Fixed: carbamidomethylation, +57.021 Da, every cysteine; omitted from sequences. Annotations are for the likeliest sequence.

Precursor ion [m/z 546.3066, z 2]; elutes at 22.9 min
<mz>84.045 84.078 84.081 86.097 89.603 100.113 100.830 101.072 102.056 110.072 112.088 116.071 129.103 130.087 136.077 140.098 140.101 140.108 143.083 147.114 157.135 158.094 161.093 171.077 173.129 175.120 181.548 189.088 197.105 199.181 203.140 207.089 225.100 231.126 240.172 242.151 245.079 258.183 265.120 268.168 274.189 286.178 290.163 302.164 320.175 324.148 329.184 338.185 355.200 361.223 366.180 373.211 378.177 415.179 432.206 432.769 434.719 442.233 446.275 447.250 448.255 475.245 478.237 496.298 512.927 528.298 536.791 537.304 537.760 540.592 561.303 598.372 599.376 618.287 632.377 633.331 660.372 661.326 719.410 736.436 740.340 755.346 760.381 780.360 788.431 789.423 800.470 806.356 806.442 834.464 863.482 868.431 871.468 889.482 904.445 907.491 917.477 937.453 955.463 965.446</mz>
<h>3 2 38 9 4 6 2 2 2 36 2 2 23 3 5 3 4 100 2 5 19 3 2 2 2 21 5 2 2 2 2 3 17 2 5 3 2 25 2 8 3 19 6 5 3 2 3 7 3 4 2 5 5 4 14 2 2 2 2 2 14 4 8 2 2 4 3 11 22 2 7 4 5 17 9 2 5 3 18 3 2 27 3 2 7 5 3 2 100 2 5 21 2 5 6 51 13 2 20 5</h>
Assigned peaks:
175.120: y_1+ +R
274.189: y_2+ +V
361.223: y_3+ +S
448.255: y_4+ +S
632.377: y_5+ +K[Propionyl]
719.410: y_6+ +S
806.442: y_7+ +S
907.491: y_8+ +T
286.178: b_2+ +K[Propionyl]T
373.211: b_3+ +S
158.094: y_1-NH3+
788.431: y_7-H2O+
789.423: y_7-NH3+
889.482: y_8-H2O+
268.168: b_2-H2O+
355.200: b_3-H2O+
442.233: b_4-H2O+
157.135: a_1+
258.183: a_2+
537.304: prec-H2O++
112.088: imm(R-NH3)
Peptide call: K[Propionyl]TSSK[Propionyl]SSVR
Probability correct: 0.90
Modified residues: propionylation on K1 and propionylation on K5
Elemental formula: C45H82N14O17
Calculated mass: 1090.5982 Da
Intensity explained: 37%
Bond coverage: 8 of 8
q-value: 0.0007
Protein: Plectin (PLEC, Q15149)
Protein's organism: Homo sapiens
Observed mass: 1090.599 Da
Stretches of unproven order: none

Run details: Species listed for the study: Escherichia coli and Homo sapiens. The sample: strain: A549; material: cells; treatment: no fixation; dose: 1 mM labeling reagent; time: 30 min labeling; medium: Ham's F-12K with 10% FBS. The digestion used trypsin. Fragmentation was carried out by HCD, with Orbitrap Eclipse as the instrument.